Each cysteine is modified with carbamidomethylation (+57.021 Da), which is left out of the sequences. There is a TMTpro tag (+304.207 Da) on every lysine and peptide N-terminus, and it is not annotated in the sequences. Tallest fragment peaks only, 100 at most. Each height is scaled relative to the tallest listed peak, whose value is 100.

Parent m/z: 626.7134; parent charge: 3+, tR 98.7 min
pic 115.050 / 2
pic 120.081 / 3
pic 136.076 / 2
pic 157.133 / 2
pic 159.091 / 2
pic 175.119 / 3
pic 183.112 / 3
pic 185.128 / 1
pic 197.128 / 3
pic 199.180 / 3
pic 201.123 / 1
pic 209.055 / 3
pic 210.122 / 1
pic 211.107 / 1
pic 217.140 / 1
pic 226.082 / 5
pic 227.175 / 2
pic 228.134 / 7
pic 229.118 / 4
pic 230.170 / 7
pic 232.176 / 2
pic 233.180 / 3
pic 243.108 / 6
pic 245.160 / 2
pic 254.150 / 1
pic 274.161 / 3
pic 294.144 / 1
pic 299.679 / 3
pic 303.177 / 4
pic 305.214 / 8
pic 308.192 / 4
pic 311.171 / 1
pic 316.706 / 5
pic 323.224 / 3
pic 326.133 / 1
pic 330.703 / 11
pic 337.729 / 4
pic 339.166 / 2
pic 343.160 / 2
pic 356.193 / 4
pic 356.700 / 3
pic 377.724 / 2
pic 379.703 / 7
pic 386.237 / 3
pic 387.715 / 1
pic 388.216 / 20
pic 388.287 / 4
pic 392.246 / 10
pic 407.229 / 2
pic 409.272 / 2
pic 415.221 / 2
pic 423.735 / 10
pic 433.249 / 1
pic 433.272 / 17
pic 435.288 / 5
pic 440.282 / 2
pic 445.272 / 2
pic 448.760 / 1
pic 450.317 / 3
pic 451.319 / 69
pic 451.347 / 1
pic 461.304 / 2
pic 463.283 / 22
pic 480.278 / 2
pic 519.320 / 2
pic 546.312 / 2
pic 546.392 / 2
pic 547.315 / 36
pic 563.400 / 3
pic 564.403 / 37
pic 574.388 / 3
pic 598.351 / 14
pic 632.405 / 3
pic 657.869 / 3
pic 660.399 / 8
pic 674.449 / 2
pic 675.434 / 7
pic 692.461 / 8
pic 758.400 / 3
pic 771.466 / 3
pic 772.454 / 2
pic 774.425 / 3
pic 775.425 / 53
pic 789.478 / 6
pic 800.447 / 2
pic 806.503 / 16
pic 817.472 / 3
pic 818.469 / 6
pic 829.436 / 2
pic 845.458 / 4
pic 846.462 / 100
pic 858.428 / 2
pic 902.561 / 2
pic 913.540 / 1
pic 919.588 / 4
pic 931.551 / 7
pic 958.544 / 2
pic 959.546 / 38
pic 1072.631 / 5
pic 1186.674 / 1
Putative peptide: QNLDALLNQLK [0.99]
Calculated mass: 1877.1231 Da
Mass error: -2.5 ppm
Explained intensity: 66%
Cleavages seen: 10 of 10
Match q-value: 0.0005
Taxon: Homo sapiens
Measured neutral mass: 1877.118 Da
Labelled peaks: 157.133 int AL-28 | 185.128 int AL | 199.180 int LL-28 | 201.123 int LD-28 | 227.175 int LL | 228.134 int NL | 229.118 int LD | 243.108 int NQ | 305.214 cleaved tag | 343.160 int NLD | 356.193 int LNQ | 433.272 b1 | 451.319 y1 | 519.320 a2 | 546.392 y2-18 | 547.315 b2 | 564.403 y2 | 632.405 a3 | 660.399 b3 | 674.449 y3-18 | 675.434 y3-17 | 692.461 y3 | 758.400 b4-17 | 775.425 b4 | 789.478 y4-17 | 806.503 y4 | 818.469 a5 | 829.436 b5-17 | 846.462 b5 | 902.561 y5-17 | 919.588 y5 | 931.551 a6 | 959.546 b6 | 1072.631 b7 | 1186.674 b8

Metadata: The sample was prepared from Homo sapiens. The proteins were cleaved with trypsin. Fragment spectra were generated by HCD and measured on Orbitrap Exploris 480.